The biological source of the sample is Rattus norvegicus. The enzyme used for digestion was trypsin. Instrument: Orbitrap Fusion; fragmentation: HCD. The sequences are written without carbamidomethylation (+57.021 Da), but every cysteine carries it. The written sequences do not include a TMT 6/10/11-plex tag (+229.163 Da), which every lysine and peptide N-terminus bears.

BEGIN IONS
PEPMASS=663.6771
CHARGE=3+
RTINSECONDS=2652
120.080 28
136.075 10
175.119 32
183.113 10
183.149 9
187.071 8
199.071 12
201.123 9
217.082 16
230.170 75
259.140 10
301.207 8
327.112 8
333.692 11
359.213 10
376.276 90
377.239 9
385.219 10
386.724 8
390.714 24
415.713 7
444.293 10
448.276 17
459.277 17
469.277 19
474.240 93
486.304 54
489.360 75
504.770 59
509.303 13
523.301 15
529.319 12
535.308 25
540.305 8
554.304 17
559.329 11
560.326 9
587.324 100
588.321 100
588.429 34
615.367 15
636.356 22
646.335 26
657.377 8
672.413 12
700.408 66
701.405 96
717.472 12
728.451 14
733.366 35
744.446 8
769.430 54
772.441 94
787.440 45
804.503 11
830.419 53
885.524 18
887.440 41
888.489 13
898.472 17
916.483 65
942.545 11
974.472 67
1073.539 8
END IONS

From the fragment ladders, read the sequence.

Neutral precursor mass: 1988.009 Da, from m/z 663.6771 at charge 3+.

y-ion ladder, read starting at the C-terminus, from H2O plus a proton (19.018):
y1 175.119: +156.101 = R
y 486.304: +311.185 = a stretch that the mass alone does not identify
y 646.335: +160.031 = C(+57.02)
y 733.366: +87.031 = S
y 830.419: +97.053 = P
y 887.440: +57.021 = G
y 974.472: +87.032 = S
y 1073.539: +99.067 = V
Spacing between the final y ion and MH+: 915.48 = a stretch that the mass alone does not identify

b series | from N-terminus | start H+ (1.007):
b1 359.213: +358.206 = E with the terminal +229.16
b2 474.240: +115.027 = D
b3 587.324: +113.084 = L/I
b4 700.408: +113.084 = L/I
b5 787.440: +87.032 = S
b6 916.483: +129.043 = E

That gives EDLLSEVSGPSC[gap 311.185]R; these steps do not settle the rest. Read L as L or I.

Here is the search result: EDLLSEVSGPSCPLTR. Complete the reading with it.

311.185 = PLT (calculated 311.185)
The whole peptide comes to 1988.009 Da, against 1988.009 measured.

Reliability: 99%
Fragment ions: y1 = 175.119; y4 = 486.304; y5 = 646.335; y6 = 733.366; y7 = 830.419; y7^2 = 415.713; y8 = 887.440; y9 = 974.472; y10 = 1073.539; b1 = 359.213; b2 = 474.240; b3 = 587.324; b4 = 700.408; b5 = 787.440; b6 = 916.483; y2-NH3 = 259.140; y4-NH3 = 469.277; b5-H2O = 769.430; b6-H2O = 898.472; a3 = 559.329; a4 = 672.413; a6 = 888.489; int LS-H2O = 183.113; int SE-H2O = 199.071; int LS = 201.123; int SE = 217.082; intact tag = 230.170
Likely co-fragmented peptide: ASAELALGENSEVLK [z=3] - y1 = 376.276; b3 = 459.277; y2 = 489.360; b4 = 588.321; y3 = 588.429; b5 = 701.405; y4 = 717.472; b6 = 772.441; y5 = 804.503; b7 = 885.524; b8 = 942.545